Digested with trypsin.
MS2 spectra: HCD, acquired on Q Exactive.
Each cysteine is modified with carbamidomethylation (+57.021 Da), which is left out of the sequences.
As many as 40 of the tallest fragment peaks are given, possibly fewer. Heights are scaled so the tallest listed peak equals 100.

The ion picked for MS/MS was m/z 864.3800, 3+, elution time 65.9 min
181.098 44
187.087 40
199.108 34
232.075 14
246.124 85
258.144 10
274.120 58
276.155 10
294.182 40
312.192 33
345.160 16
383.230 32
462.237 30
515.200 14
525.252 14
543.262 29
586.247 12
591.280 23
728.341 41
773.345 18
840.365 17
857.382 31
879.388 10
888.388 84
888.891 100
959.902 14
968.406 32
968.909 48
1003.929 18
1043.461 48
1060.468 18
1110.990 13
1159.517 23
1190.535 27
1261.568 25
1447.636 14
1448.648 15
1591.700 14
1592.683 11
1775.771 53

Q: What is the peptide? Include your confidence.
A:
1) SWPTLACPSGSGEAFWEHEWEK 0.99

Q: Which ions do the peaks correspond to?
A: y15++ iso1 = 888.89; a2 = 246.12; y15++ = 888.39; b2 = 274.12; y15 = 1775.77; y16++ iso1 = 968.91; y7 = 1043.46; int. PT-H2O = 181.10; y5 = 728.34; int. PTL-H2O = 294.18; int. PT = 199.11; int. PTL = 312.19; y16++ = 968.41; int. PTLA = 383.23; y6 = 857.38; y3 = 462.24; int. PTLAC = 543.26; y8 = 1190.54; y9 = 1261.57; y20++ = 1159.52; y4 = 591.28; y20+++ = 773.35; y18++ = 1060.47; y17++ = 1003.93; int. LAC = 345.16; y11 iso1 = 1448.65; int. AC = 232.08; y11 = 1447.64; y13 = 1591.70; y19++ = 1110.99; y15-H2O++ = 879.39; y2 = 276.16; y2-H2O = 258.14